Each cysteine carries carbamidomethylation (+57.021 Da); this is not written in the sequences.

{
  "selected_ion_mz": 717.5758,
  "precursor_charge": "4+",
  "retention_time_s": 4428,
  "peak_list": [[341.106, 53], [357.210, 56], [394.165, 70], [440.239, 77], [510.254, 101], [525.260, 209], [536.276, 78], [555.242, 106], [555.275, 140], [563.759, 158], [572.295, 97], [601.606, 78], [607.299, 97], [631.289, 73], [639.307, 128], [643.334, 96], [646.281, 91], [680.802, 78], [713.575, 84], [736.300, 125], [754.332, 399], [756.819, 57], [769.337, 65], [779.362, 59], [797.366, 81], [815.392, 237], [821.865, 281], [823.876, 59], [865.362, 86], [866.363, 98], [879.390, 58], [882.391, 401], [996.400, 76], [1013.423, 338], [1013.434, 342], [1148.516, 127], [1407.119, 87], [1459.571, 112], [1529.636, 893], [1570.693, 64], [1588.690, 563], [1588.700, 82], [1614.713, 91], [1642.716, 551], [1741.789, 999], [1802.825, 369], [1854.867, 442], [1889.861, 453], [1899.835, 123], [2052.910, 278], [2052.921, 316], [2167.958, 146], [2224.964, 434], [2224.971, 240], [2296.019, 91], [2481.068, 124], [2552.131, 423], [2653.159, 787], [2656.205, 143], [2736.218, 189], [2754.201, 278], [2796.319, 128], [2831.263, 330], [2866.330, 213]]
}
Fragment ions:
525.260,y4
639.307,y5
754.332,y6
882.391,y7
1013.434,y8
563.759,y9²⁺
1588.700,y13
1802.825,y15
1889.861,y16
2052.921,y17
2167.958,y18
2224.971,y19
2296.019,y20
1148.516,y20²⁺
2481.068,y22
2552.131,y23
2653.159,y24
2754.201,y25
572.295,b6
643.334,b7
815.392,b9
1529.636,b15
1642.716,b16
1741.789,b17
1854.867,b18
865.362,y7-NH3
996.400,y8-NH3
555.242,y9-NH3²⁺
1570.693,y13-H2O
2736.218,y25-H2O
555.275,b6-NH3
797.366,b9-H2O
Top hit: LTTAANAGDYSTLPDIVLMQDNSYQK with a calcium ion in place of two protons (+37.947 Da) (unlocalised)
Estimated probability: 0.90

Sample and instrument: The peptides come from proteins digested with trypsin.